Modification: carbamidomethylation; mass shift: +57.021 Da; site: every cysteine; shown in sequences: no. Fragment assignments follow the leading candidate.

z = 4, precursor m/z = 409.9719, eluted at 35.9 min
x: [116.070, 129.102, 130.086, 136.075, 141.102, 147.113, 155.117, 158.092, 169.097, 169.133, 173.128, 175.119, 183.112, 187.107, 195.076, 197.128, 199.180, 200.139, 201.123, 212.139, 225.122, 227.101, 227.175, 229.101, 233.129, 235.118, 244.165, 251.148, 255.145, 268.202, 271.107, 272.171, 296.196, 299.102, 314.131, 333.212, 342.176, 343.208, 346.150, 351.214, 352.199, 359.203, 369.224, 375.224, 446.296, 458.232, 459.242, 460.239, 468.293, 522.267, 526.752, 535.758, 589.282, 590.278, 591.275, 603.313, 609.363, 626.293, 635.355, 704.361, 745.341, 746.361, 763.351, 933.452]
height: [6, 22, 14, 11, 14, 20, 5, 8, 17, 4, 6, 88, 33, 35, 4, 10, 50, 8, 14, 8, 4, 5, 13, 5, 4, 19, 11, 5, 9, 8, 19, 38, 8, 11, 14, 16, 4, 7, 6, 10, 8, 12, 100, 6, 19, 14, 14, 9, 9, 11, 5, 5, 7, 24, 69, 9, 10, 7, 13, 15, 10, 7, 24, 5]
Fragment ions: y1 +R = 175.119; y2 +P = 272.171; y3 +P = 369.224; y4 +V = 468.293; b2 +HP = 235.118; b5 +EVY = 626.293; b6 +H = 763.351; b9^2 +HLG = 535.758; y1-NH3 = 158.092; y2-NH3 = 255.145; y3-H2O = 351.214; y3-NH3 = 352.199; b3-H2O = 346.150; b6-H2O = 745.341; b9-H2O^2 = 526.752; internal VVP = 296.196; immonium Y = 136.075
Suggested sequence: HPEVYHHLGVVPPR
Reliability: 0.99
Mass error: -3.0 ppm
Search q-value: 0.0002
Protein: Nuclear valosin-containing protein-like (NVL, O15381)
Taxon: Homo sapiens
Neutral mass: 1635.858 Da

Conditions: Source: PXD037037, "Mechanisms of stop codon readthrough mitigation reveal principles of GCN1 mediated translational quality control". Species in the dataset: Caenorhabditis elegans and Homo sapiens. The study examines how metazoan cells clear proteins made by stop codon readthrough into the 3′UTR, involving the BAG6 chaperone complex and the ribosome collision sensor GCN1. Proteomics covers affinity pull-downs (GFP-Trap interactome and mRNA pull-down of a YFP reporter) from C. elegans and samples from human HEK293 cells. Enzyme used for proteolysis: trypsin. The instrument in this experiment was Q Exactive HF; ions were fragmented by HCD.